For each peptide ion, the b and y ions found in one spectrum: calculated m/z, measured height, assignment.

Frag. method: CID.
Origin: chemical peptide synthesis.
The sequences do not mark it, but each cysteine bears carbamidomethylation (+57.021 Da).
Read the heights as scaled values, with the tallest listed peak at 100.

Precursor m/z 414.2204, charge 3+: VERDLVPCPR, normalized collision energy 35
175.119(3) [y1]
193.113(1) [b3 2+]
229.118(1) [b2]
250.627(2) [b4 2+]
265.131(68) [y4 2+]
272.172(2) [y2]
307.169(3) [b5 2+]
314.665(2) [y5 2+]
356.703(100) [b6 2+]
371.207(7) [y6 2+]
385.219(2) [b3]
405.229(41) [b7 2+]
432.202(2) [y3]
485.245(3) [b8 2+]
500.246(1) [b4]
506.771(1) [y8 2+]
529.255(69) [y4]
533.771(2) [b9 2+]
571.293(1) [y9 2+]
613.330(9) [b5]
628.324(2) [y5]
712.399(29) [b6]

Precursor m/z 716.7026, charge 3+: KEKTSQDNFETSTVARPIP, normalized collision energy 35
229.155(1) [y2]
244.147(1) [b4 2+]
258.145(2) [b2]
277.176(1) [y5 2+]
326.207(7) [y3]
377.235(2) [y7 2+]
386.240(4) [b3]
409.206(4) [b7 2+]
420.751(1) [y8 2+]
466.228(3) [b8 2+]
471.274(29) [y9 2+]
482.309(13) [y4]
487.287(3) [b4]
539.762(7) [b9 2+]
553.346(50) [y5]
574.320(4) [b5]
604.283(22) [b10 2+]
609.330(4) [y11 2+]
652.414(45) [y6]
654.807(24) [b11 2+]
666.351(11) [y12 2+]
698.323(81) [b12 2+]
702.378(13) [b6]
748.847(23) [b13 2+]
753.462(25) [y7]
798.381(46) [b14 2+]
817.405(14) [b7]
831.410(3) [y15 2+]
833.900(20) [b15 2+]
840.494(25) [y8]
881.934(3) [y16 2+]
911.950(56) [b16 2+]
931.448(8) [b8]
941.541(34) [y9]
945.981(3) [y17 2+]
960.477(3) [b17 2+]
1010.503(10) [y18 2+]
1017.019(100) [b18 2+]
1070.584(11) [y10]
1078.516(3) [b9]
1207.559(4) [b10]
1217.652(2) [y11]
1308.607(1) [b11]
1331.695(2) [y12]
1395.639(1) [b12]
1446.722(1) [y13]
1496.686(1) [b13]
1666.792(1) [b15]

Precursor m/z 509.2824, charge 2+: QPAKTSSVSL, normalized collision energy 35
219.134(100) [y2]
226.119(1) [b2]
297.156(1) [b3]
307.169(1) [b6 2+]
318.202(8) [y3]
350.685(1) [b7 2+]
361.208(1) [y7 2+]
396.727(5) [y8 2+]
405.234(16) [y4]
443.735(14) [b9 2+]
445.253(3) [y9 2+]
492.266(58) [y5]
593.314(40) [y6]
613.330(1) [b6]
700.362(1) [b7]
721.409(7) [y7]
792.446(4) [y8]
799.431(2) [b8]
886.463(1) [b9]
889.499(1) [y9]

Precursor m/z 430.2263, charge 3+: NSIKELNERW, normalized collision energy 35
181.103(1) [y2 2+]
202.082(13) [b2]
205.097(4) [y1]
222.134(1) [b4 2+]
245.624(1) [y3 2+]
302.646(8) [y4 2+]
315.166(8) [b3]
343.198(3) [b6 2+]
359.188(3) [y5 2+]
361.198(6) [y2]
400.219(3) [b7 2+]
423.709(1) [y6 2+]
443.261(1) [b4]
464.740(1) [b8 2+]
487.756(39) [y7 2+]
490.241(15) [y3]
542.791(7) [b9 2+]
544.298(100) [y8 2+]
572.304(2) [b5]
587.814(24) [y9 2+]
604.284(11) [y4]
685.388(1) [b6]
717.368(1) [y5]
799.431(1) [b7]
846.410(1) [y6]
974.505(1) [y7]

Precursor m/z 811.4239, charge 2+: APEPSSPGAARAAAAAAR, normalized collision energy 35
298.140(1) [b3]
317.193(1) [y3]
388.230(1) [y4]
395.193(1) [b4]
450.262(1) [y10 2+]
459.267(1) [y5]
478.773(1) [y11 2+]
482.225(1) [b5]
511.257(1) [b11 2+]
527.299(4) [y12 2+]
530.305(1) [y6]
569.257(1) [b6]
570.815(1) [y13 2+]
582.294(1) [b13 2+]
601.342(2) [y7]
614.331(1) [y14 2+]
617.812(1) [b14 2+]
662.858(100) [y15 2+]
666.309(1) [b7]
688.849(1) [b16 2+]
723.331(1) [b8]
724.368(1) [b17 2+]
727.379(12) [y16 2+]
757.443(1) [y8]
775.905(2) [y17 2+]
794.368(2) [b9]
828.480(1) [y9]
865.405(1) [b10]
899.517(1) [y10]
1021.506(1) [b11]
1053.591(1) [y12]
1092.543(1) [b12]
1163.580(1) [b13]
1234.617(1) [b14]
1305.655(1) [b15]
1324.708(1) [y15]
1376.692(1) [b16]
1447.729(3) [b17]
1453.751(1) [y16]

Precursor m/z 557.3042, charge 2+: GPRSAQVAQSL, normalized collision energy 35
219.134(18) [y2]
299.159(3) [b6 2+]
311.183(4) [b3]
347.193(16) [y3]
348.693(4) [b7 2+]
384.212(11) [b8 2+]
418.230(21) [y4]
448.241(82) [b9 2+]
469.252(10) [b5]
491.757(100) [b10 2+]
517.298(13) [y5]
528.793(1) [y10 2+]
597.310(19) [b6]
645.357(3) [y6]
696.379(52) [b7]
716.394(1) [y7]
767.416(44) [b8]
803.426(2) [y8]
895.474(49) [b9]
959.527(1) [y9]
982.506(1) [b10]

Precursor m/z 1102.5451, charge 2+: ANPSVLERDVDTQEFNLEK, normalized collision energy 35
370.172(1) [b4]
389.239(5) [y3]
469.241(2) [b5]
503.282(5) [y4]
541.285(2) [b10 2+]
562.267(1) [y9 2+]
582.325(3) [b6]
649.323(3) [b12 2+]
650.351(18) [y5]
669.315(3) [y11 2+]
711.367(3) [b7]
713.352(3) [b13 2+]
777.873(5) [b14 2+]
779.393(12) [y6]
851.408(4) [b15 2+]
867.468(12) [b8]
868.429(8) [y14 2+]
907.452(15) [y7]
908.429(8) [b16 2+]
961.479(1) [y16 2+]
964.971(10) [b17 2+]
982.495(18) [b9]
1008.500(78) [y8]
1010.005(49) [y17 2+]
1029.492(15) [b18 2+]
1067.027(15) [y18 2+]
1081.564(25) [b10]
1123.527(10) [y9]
1196.591(100) [b11]
1222.595(10) [y10]
1297.638(9) [b12]
1337.622(9) [y11]
1425.697(16) [b13]
1493.723(7) [y12]
1554.740(26) [b14]
1622.766(3) [y13]
1701.808(16) [b15]
1735.850(4) [y14]
1815.851(6) [b16]
1834.918(1) [y15]
1921.950(1) [y16]
1928.935(6) [b17]

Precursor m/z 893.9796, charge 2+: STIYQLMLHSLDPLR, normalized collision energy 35
288.203(3) [y2]
302.171(3) [b3]
385.256(97) [y3]
500.283(19) [y4]
541.295(3) [y9 2+]
544.284(5) [b9 2+]
593.293(11) [b5]
613.367(11) [y5]
644.342(6) [b11 2+]
700.399(40) [y6]
706.377(23) [b6]
743.398(14) [y12 2+]
750.382(17) [b13 2+]
806.924(16) [b14 2+]
837.417(95) [b7]
837.458(95) [y7]
850.464(80) [y14 2+]
950.502(40) [b8]
950.542(40) [y8]
1081.582(46) [y9]
1087.560(29) [b9]
1174.593(12) [b10]
1194.666(22) [y10]
1287.677(11) [b11]
1322.725(18) [y11]
1402.703(100) [b12]
1485.788(10) [y12]
1499.756(2) [b13]
1612.840(14) [b14]

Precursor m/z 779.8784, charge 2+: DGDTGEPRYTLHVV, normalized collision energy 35
288.083(1) [b3]
354.214(4) [y3]
389.130(1) [b4]
444.259(1) [y7 2+]
446.152(1) [b5]
467.298(1) [y4]
492.785(2) [y8 2+]
496.209(1) [b9 2+]
557.306(4) [y9 2+]
568.345(1) [y5]
575.194(5) [b6]
585.817(2) [y10 2+]
603.275(2) [b11 2+]
636.341(25) [y11 2+]
671.805(80) [b12 2+]
672.247(41) [b7]
693.854(1) [y12 2+]
721.339(100) [b13 2+]
722.365(32) [y13 2+]
731.409(1) [y6]
828.348(1) [b8]
887.510(1) [y7]
984.562(17) [y8]
991.412(1) [b9]
1092.459(4) [b10]
1113.605(1) [y9]
1170.627(2) [y10]
1205.543(26) [b11]
1271.674(1) [y11]
1342.602(4) [b12]
1443.723(1) [y13]

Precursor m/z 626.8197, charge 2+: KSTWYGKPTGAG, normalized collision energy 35
204.098(2) [y3]
216.134(9) [b2]
294.161(1) [y7 2+]
305.146(6) [y4]
317.182(5) [b3]
362.177(1) [b6 2+]
402.198(87) [y5]
426.224(2) [b7 2+]
503.261(22) [b4]
519.256(4) [y10 2+]
525.274(7) [b9 2+]
530.293(15) [y6]
553.785(8) [b10 2+]
562.772(4) [y11 2+]
587.315(100) [y7]
589.304(43) [b11 2+]
666.325(37) [b5]
723.346(12) [b6]
750.378(98) [y8]
851.441(82) [b7]
936.457(48) [y9]
948.494(3) [b8]
1037.505(43) [y10]
1049.542(7) [b9]
1106.563(10) [b10]
1124.537(69) [y11]

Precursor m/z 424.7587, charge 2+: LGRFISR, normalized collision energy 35
171.113(5) [b2]
175.119(43) [y1]
262.151(28) [y2]
327.214(27) [b3]
337.703(3) [b6 2+]
339.706(16) [y5 2+]
368.217(16) [y6 2+]
375.235(28) [y3]
474.282(10) [b4]
522.303(100) [y4]
587.366(49) [b5]
674.398(59) [b6]
678.405(1) [y5]
735.426(1) [y6]